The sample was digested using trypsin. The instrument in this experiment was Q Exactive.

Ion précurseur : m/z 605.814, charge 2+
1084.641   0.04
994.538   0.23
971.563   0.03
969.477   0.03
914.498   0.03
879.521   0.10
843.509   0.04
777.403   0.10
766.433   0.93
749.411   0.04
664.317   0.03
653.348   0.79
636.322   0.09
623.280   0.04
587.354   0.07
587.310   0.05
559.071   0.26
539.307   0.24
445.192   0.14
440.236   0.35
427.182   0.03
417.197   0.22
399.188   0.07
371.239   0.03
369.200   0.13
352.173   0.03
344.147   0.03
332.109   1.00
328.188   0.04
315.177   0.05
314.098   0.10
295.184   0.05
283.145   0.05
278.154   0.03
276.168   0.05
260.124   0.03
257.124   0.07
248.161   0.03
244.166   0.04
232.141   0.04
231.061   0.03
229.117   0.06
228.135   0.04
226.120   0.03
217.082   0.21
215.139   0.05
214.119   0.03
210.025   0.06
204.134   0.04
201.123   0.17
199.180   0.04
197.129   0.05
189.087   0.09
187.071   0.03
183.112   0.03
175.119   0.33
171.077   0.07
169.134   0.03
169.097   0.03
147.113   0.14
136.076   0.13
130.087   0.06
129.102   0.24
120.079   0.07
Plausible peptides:
- TDDIINVAGHR (0.99)
Mods: none; Formula: C50H83N17O18; Bond coverage: 8 of 10; Observed mass: 1209.613 Da; Order taken from the database: T1-D2, G9-H10
Assigned peaks:
332.109 → b3
766.433 → y7
653.348 → y6
440.236 → y4
175.119 → y1
539.307 → y5
994.538 → y9
417.197 → a4
217.082 → b2
201.123 → int DI-CO
445.192 → b4
369.200 → y3
879.521 → y8
314.098 → b3-H2O
189.087 → a2
636.322 → y6-NH3
229.117 → int DI
228.135 → int IN
749.411 → y7-NH3
427.182 → b4-H2O
352.173 → y3-NH3
214.119 → int NV
344.147 → int DDI
231.061 → int DD